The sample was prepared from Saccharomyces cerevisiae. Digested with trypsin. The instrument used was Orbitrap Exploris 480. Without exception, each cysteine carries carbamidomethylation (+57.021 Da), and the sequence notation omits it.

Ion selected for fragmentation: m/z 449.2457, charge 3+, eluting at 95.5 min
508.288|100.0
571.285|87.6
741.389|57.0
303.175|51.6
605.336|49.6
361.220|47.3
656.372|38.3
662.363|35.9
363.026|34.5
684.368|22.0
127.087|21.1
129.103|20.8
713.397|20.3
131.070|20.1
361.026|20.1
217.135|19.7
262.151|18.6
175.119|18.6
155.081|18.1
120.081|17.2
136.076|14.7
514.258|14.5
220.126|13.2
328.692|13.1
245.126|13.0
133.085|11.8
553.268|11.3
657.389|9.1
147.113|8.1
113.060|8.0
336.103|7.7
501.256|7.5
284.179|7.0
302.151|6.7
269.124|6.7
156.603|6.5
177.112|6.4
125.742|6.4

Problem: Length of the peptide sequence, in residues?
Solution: Number of residues: 12.

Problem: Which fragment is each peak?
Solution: 175.119 is y1; 262.151 is y2; 361.220 is y3; 508.288 is y4; 605.336 is y5; 303.175 is y5^2; 662.363 is y6; 514.258 is b4; 571.285 is b5; 684.368 is b6; 741.389 is b7; 245.126 is y2-NH3; 269.124 is b2-NH3; 553.268 is b5-H2O; 656.372 is a6; 713.397 is a7; 127.087 is int GP-CO; 155.081 is int GP; 302.151 is int GPF; 120.081 is immonium F

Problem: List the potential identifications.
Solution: ERLDGLGPFVSR, confident, 99%

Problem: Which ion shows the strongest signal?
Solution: For m/z 508.288, the assignment is y4: the last 4 residues (FVSR), charge 1+.

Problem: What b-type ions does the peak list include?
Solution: b4, b5, b6 and b7.

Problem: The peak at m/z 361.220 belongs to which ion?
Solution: Assignment for m/z 361.220: y3, i.e. the last 3 residues (VSR), charge 1+.